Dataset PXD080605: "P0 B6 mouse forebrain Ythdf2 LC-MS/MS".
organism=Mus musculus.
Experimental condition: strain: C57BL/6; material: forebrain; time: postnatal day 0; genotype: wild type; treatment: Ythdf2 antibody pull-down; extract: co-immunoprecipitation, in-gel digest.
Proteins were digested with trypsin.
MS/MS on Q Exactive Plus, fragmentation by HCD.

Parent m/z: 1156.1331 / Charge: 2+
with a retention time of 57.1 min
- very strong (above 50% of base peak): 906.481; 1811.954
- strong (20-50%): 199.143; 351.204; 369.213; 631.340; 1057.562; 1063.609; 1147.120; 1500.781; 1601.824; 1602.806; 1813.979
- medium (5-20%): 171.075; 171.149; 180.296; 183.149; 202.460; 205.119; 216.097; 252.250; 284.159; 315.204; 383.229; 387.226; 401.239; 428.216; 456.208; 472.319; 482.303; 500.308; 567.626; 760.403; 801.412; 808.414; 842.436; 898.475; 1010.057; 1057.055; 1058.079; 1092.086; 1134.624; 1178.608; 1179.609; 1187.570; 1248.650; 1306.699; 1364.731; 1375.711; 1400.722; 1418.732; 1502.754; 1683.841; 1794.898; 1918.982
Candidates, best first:
- VVSTLPITH[Carbamidomethyl]QDWLRGKEFK (confidence 35%)
Ion assignments:
mz,ion
171.149,a2
199.143,b2
369.213,b4-H2O
387.226,b4
401.239,int(VSTL)
482.303,b5-H2O
500.308,b5
801.412,y12++
906.481,y14++
1057.055,y17++
1057.562,y17++ iso1
1063.609,y8
1147.120,p-H2O++
1178.608,y9
1248.650,b11
1306.699,y10
1500.781,y11
1601.824,y12
1794.898,y14-NH3
1811.954,y14